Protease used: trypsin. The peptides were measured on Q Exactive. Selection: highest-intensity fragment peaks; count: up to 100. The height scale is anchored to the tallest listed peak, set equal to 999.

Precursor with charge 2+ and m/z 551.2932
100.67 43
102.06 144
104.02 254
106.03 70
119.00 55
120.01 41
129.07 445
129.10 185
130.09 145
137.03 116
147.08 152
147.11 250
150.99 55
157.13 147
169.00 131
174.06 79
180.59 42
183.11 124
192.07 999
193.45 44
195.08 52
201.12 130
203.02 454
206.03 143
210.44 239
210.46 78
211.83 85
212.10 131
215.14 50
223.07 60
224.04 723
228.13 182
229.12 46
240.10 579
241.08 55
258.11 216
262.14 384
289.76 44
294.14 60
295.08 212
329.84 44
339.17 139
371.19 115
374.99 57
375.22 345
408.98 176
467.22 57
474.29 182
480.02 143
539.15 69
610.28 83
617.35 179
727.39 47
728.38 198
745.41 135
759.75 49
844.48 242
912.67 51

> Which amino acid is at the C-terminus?
K (lysine).

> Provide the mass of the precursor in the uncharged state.
Multiplying (m/z − 1.00728) by 2 gives a neutral mass of 1100.572 Da.

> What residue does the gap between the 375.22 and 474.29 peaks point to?
The difference is 99.07, which corresponds to valine (V), residue mass 99.07.

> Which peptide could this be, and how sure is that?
{"EQVQE(me)VLDK": "high"}

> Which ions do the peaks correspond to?
a1	102.06
y1-H2O	129.10
y1-NH3	130.09
y1	147.11
b2-H2O	240.10
b2-NH3	241.08
b2	258.11
y2	262.14
b3-H2O	339.17
VQE(me) internal	371.19
y3	375.22
b4-H2O	467.22
y4	474.29
b5-H2O	610.28
y5	617.35
y6-H2O	727.39
y6-NH3	728.38
y6	745.41
y7	844.48